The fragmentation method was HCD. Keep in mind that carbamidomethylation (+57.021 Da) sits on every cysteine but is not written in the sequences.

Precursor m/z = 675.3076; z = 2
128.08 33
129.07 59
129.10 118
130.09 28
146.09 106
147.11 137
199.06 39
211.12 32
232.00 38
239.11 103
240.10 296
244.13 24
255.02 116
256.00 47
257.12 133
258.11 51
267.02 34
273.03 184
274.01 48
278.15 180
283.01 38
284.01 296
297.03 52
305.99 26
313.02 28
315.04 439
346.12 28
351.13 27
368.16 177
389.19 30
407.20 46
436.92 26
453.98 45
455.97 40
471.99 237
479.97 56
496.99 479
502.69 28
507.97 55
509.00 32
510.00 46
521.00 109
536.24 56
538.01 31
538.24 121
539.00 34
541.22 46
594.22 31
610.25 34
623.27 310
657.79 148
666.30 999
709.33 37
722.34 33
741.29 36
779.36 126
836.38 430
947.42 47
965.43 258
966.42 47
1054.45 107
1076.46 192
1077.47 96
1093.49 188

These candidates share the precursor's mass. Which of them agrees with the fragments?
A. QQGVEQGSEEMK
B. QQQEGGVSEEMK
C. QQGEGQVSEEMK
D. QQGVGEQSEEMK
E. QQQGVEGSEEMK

Candidate B. Matches (b and y ions) = 7 for A, 11 for B, 8 for C, 7 for D and 8 for E.

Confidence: confident
Assignments:
129.10 y1-H2O
130.09 y1-NH3
147.11 y1
239.11 b2-H2O
240.10 b2-NH3
244.13 int. GVS
257.12 b2
258.11 int. QE
278.15 y2
368.16 b3-NH3
389.19 y3-H2O
407.20 y3
536.24 y4
538.24 y10-H2O²⁺
610.25 b6-H2O
623.27 y5
666.30 precursor-H2O²⁺
709.33 b7-H2O
722.34 y6
779.36 y7
836.38 y8
947.42 y9-H2O
965.43 y9
1054.45 b10-H2O
1076.46 y10-NH3
1093.49 y10